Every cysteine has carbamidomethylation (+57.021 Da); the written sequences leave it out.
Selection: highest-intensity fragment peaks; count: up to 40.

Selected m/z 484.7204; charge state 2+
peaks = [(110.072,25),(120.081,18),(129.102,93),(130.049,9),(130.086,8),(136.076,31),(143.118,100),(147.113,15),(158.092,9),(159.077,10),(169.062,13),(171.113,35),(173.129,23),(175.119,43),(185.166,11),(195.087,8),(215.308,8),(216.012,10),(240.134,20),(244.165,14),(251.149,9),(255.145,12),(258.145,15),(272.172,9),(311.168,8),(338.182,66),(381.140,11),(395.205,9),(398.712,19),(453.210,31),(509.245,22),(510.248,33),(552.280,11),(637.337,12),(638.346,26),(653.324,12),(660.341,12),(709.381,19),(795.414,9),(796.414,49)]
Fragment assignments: immonium Y 136.076; y1-NH3+ 158.092; a2+ 159.077; b2-H2O+ 169.062; y1+ 175.119; y2+ 338.182; y3+ 453.210; y4+ 552.280; y5+ 653.324
Leading candidate: EGETVDYR, very strong, 99%
Elemental formula: C40H61N11O17; Calculated mass: 967.4247 Da; Precursor error: +1.6 ppm; Bonds covered: 5 of 7; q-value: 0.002; Observed mass: 967.426 Da

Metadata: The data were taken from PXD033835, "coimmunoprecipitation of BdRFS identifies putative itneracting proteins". The sample is from Brachypodium distachyon. Sample details: material: leaf; health: healthy; extract: co-immunoprecipitation eluate, in-gel trypsin digest. The peptides result from digestion with trypsin. Spectra were acquired by HCD fragmentation; the instrument was Q Exactive HF.